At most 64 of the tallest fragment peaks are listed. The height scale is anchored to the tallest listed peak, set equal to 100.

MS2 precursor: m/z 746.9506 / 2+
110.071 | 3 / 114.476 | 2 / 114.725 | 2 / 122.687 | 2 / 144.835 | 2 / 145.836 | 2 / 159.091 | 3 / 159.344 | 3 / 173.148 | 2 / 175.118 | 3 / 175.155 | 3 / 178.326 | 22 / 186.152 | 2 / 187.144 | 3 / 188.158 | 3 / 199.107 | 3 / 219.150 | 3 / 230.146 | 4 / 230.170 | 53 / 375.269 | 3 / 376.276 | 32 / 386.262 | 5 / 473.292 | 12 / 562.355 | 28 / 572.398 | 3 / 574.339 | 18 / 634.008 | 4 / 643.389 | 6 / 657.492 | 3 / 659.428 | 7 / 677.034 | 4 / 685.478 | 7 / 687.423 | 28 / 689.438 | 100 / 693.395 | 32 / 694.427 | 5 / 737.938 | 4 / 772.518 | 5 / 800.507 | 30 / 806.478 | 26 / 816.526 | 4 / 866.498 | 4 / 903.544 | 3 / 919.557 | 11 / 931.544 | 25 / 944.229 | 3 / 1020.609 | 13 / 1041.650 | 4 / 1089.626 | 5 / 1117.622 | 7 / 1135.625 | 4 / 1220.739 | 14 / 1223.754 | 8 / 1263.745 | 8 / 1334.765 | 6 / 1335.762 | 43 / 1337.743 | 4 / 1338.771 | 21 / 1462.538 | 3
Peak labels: 159.091: immonium W, 230.170: cleaved tag, 376.276: y1+, 473.292: b2+, 562.355: y2+, 572.398: K[TMT6plex]TI internal, 574.339: b3+, 659.428: a4+, 685.478: K[TMT6plex]TII internal, 687.423: b4+, 689.438: y7++, 693.395: y3+, 737.938: p-H2O++, 800.507: b5+, 806.478: y4+, 919.557: y5+, 931.544: b6+, 1020.609: y6+, 1089.626: a7+, 1117.622: b7+
Assignment: DK[TMT6plex]TIIMWK[TMT6plex] (99%)
PTMs: a TMT 6/10/11-plex tag on K2 and a TMT 6/10/11-plex tag on K8
Error: -1.5 ppm
Cleavages seen: 7 of 7
Protein: Small ribosomal subunit protein RACK1 (RACK1, P63244)

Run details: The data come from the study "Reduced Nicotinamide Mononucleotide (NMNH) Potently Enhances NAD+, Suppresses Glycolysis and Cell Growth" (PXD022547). Species of origin: Homo sapiens. The sample: material: cultured cells. Protein digestion was performed with trypsin. Fragment spectra were generated by HCD and measured on Orbitrap Fusion Lumos.